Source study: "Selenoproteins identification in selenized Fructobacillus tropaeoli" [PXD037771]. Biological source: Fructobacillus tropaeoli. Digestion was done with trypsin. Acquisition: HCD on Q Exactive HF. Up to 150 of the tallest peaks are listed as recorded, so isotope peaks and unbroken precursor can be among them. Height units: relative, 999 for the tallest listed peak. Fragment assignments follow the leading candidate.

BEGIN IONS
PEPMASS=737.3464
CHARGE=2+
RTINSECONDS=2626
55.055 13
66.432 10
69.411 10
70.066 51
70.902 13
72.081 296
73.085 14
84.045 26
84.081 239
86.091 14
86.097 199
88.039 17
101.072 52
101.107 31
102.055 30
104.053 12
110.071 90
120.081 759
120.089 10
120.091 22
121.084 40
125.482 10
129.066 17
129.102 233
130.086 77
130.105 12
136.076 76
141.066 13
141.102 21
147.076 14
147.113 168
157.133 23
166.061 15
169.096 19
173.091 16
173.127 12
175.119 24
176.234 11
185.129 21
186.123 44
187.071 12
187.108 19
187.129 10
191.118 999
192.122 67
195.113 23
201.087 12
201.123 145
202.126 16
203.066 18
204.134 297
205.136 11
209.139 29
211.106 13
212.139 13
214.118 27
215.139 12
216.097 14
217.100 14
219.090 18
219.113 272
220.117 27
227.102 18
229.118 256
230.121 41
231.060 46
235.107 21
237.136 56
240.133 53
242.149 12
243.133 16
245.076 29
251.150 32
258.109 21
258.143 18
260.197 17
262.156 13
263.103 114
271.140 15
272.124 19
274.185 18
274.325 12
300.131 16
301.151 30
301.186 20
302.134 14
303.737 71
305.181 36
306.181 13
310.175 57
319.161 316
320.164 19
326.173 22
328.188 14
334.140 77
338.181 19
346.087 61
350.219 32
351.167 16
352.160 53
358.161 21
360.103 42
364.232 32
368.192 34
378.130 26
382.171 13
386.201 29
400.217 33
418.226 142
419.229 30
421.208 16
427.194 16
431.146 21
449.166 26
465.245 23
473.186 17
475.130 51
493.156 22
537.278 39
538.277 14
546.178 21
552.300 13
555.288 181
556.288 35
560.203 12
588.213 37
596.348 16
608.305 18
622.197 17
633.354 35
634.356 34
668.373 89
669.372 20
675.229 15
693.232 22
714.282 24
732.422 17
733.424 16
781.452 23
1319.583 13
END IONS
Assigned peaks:
y1	147.113
y2	204.134
y3	319.161
y4	418.226
y5	555.288
y6	668.373
y7	781.452
b2	219.113
b3	334.140
b4	449.166
b6	693.232
y1-H2O	129.102
y1-NH3	130.086
y2-H2O	186.123
y2-NH3	187.108
y3-H2O	301.151
y3-NH3	302.134
y4-H2O	400.217
y6-NH3++	326.173
b5-H2O	546.178
b6-H2O	675.229
a2	191.118
int DD-CO	203.066
int HV-CO	209.139
int EI-CO	215.139
int DD	231.060
int FD-CO	235.107
int HV	237.136
int EI	243.133
int DE	245.076
int IH	251.150
int FD	263.103
int VN[Deamidated]G	272.124
int DDD	346.087
int IHV	350.219
int HVN[Deamidated]	352.160
int DEI	358.161
int DDE	360.103
int IIH	364.232
int FDD	378.130
int IHVN[Deamidated]	465.245
int DDEI	473.186
int DDDE	475.130
int FDDD	493.156
V immonium	72.081
E-H2O immonium	84.045
K-NH3 immonium	84.081
L/I immonium	86.097
D immonium	88.039
K immonium	101.107
E immonium	102.055
H immonium	110.071
F immonium	120.081
V immonium iso1	73.085
F immonium iso1	121.084
y1-H2O iso1	130.105
y2-H2O iso1	187.129
a2 iso1	192.122
y2 iso1	205.136
b2 iso1	220.117
y3 iso1	320.164
y4 iso1	419.229
y5 iso1	556.288
y6 iso1	669.372
Peptide: AFDDDEIIHVN[Deamidated]GK (near certain)
PTMs: deamidation on N11; Elemental formula: C64H96N16O24; Precursor error: -0.1 ppm; Share of listed intensity explained: 75%; Protein match: Ribosome-binding ATPase YchF (ychF, A0A3F3H1Q0); Protein positions: 106-118; Protein's organism: Fructobacillus tropaeoli; Residues the ladder does not order: A1-F2, D5-E6